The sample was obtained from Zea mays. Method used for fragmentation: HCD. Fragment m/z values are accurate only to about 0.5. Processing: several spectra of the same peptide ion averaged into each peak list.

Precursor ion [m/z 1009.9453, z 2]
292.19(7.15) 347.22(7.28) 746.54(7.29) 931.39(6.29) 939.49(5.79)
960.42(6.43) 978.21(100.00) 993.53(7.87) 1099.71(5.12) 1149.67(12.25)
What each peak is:
y(3): 347.22
Best match: RFM[Oxidation]QDPM[Oxidation]EIYVDDEAK
Assignment confidence: uncertain, 60%
Other candidates: none found